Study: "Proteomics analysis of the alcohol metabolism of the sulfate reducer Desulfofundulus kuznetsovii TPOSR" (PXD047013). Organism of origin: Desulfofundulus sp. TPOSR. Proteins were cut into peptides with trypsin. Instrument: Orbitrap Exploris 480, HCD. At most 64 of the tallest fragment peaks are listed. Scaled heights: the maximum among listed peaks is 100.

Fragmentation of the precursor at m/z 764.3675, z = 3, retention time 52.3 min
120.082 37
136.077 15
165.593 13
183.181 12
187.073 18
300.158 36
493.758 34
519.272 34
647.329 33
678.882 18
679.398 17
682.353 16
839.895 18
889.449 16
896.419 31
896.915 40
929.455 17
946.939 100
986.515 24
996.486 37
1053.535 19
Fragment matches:
519.272 → y5+
647.329 → y6+
889.449 → y8+
986.515 → y9+
493.758 → y9++
896.419 → y15++
946.939 → y16++
996.486 → y17++
187.073 → b2+
300.158 → b3+
120.082 → immonium F
136.077 → immonium Y
896.915 → y15++ isotope
Candidate: ADLVTNMVYEFPELQGVMGR + a sodium ion in place of a proton (+21.982 Da) (site open)
Match probability: 40%
Neutral mass: 2290.081 Da